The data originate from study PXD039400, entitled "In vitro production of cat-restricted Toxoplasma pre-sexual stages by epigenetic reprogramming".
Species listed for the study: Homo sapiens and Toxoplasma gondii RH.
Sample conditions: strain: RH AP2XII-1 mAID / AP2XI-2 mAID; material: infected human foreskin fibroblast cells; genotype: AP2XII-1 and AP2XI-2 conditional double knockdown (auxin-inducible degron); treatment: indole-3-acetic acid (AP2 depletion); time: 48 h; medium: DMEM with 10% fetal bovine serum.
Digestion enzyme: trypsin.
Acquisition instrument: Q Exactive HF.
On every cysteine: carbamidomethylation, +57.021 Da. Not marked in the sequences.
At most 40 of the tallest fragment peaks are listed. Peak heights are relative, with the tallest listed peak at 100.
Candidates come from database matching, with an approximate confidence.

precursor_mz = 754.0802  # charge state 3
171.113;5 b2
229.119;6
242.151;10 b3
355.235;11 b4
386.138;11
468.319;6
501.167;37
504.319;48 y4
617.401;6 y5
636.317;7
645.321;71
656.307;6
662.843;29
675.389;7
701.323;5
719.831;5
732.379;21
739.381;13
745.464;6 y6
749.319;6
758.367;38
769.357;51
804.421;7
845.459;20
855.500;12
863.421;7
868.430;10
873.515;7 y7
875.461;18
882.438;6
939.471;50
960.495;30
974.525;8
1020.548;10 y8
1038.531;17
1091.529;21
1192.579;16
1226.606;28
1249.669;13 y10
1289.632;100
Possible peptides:
  VAALVLDSIETQM[Oxidation]QQLPFLK: 0.90
Modified residues: oxidation on M13; Elemental formula: C102H170N24O31S; Mass error: +0.1 ppm; Cleavages seen: 9 of 19; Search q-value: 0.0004; Measured neutral mass: 2259.219 Da; Order taken from the database: V1-A2, V5-E10, T11-Q12, P17-K20